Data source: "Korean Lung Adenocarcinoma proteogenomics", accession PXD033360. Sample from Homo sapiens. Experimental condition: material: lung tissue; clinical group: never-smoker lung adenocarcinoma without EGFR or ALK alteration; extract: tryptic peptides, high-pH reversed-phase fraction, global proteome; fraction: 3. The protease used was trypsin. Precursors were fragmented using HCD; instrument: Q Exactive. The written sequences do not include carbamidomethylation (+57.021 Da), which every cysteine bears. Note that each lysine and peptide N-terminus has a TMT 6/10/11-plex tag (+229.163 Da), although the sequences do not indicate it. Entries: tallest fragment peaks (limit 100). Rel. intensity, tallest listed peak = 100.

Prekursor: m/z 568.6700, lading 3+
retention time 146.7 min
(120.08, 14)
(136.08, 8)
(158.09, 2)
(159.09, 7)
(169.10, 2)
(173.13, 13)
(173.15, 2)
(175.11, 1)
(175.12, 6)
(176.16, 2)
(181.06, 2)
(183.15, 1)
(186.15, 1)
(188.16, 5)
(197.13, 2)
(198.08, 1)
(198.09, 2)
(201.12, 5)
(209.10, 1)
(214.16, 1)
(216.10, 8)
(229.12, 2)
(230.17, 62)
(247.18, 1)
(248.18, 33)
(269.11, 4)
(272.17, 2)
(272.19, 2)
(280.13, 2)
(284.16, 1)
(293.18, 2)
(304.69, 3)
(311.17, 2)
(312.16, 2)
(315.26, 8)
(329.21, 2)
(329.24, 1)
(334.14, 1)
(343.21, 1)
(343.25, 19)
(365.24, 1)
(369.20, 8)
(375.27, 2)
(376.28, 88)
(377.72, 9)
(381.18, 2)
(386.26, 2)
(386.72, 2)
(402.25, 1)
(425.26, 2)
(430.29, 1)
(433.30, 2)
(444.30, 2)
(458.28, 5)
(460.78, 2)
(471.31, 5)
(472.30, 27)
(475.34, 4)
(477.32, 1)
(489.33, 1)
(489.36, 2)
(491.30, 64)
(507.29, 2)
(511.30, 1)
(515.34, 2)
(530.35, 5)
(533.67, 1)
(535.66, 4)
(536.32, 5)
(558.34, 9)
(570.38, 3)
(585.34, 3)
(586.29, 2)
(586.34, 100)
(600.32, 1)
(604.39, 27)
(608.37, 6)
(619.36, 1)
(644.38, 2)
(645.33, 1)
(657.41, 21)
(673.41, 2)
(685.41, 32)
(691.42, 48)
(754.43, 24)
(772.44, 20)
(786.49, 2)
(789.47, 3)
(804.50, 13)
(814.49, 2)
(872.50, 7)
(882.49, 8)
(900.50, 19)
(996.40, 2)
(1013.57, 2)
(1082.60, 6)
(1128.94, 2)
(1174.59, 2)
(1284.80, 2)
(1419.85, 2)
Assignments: 376.28 (y1+), 491.30 (y2+), 604.39 (y3+), 691.42 (y4+), 804.50 (y5+), 343.25 (b1+), 472.30 (b2+), 586.34 (b3+), 685.41 (b4+), 772.44 (b5+), 900.50 (b6+), 1013.57 (b7+), 673.41 (y4-H2O+), 786.49 (y5-H2O+), 754.43 (b5-H2O+), 882.49 (b6-H2O+), 1082.60 (b8-H2O+), 315.26 (a1+), 444.30 (a2+), 558.34 (a3+), 657.41 (a4+), 872.50 (a6+), 173.13 (int(LS-CO)), 198.09 (int(SQ-H2O)), 201.12 (int(LS)), 216.10 (int(SQ)), 229.12 (int(LD)), 230.17 (intact tag)
Peptide: LENVSQLSLDK
Est. probability: 99%
Mods: only the fixed ones
Formula: C69[13C]8H132N16[15N]2O24
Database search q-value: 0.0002
Protein match: Poly(ADP-ribose) glycohydrolase (PARG, Q86W56)
Protein positions: 126-136
Observed mass: 1702.988 Da
Stretches of unproven order: none